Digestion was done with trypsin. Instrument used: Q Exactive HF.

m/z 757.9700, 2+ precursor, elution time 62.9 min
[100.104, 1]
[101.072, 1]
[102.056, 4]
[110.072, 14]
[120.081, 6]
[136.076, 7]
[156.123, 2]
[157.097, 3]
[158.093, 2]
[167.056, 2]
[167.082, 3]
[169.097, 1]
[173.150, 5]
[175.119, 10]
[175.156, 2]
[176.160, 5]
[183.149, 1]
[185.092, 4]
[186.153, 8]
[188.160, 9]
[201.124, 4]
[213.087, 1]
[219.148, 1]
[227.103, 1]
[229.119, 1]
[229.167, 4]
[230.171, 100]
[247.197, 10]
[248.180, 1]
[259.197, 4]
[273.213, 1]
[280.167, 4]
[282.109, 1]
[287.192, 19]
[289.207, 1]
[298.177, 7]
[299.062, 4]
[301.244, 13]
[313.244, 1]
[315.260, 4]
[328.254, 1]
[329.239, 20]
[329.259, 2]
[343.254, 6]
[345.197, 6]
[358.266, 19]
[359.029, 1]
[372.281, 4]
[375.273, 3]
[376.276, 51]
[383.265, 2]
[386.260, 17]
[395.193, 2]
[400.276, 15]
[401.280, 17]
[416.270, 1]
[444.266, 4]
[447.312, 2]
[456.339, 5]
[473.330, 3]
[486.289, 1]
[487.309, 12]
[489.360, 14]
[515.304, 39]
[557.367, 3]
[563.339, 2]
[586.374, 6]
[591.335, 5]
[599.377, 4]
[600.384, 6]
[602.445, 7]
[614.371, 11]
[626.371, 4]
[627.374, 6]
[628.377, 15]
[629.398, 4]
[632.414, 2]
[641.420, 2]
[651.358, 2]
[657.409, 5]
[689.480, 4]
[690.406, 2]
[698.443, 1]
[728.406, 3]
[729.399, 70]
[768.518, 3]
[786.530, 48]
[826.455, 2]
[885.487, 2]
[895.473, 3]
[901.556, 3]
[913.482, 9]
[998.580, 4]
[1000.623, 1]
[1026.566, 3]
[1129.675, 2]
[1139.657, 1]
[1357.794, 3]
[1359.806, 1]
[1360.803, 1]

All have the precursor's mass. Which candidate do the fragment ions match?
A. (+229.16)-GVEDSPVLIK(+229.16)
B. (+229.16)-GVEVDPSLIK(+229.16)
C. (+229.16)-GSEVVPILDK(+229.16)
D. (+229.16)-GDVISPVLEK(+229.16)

The answer is (+229.16)-GVEVDPSLIK(+229.16), option B.

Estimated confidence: very strong, 99%
What each peak is: intact tag = 230.171; b5 = 729.399; y1 = 376.276; y5 = 786.530; b3 = 515.304; b1 = 287.192; a2 = 358.266; b2 = 386.260; y2 = 489.360; a3 = 487.309; b4 = 614.371; b7 = 913.482; internal-PSL = 298.177; y3 = 602.445; a4 = 586.374; y4 = 689.480; internal-PSL-H2O = 280.167; a8 = 998.580; internal-PS = 185.092; imm. E = 102.056; a1 = 259.197; internal-SL = 201.124; b8 = 1026.566; y6 = 901.556; b7-H2O = 895.473; y5-H2O = 768.518; internal-PS-H2O = 167.082; internal-PS-CO = 157.097; b6 = 826.455; a7 = 885.487; y8 = 1129.675; internal-DP = 213.087; internal-VE = 229.119; b9 = 1139.657; y7 = 1000.623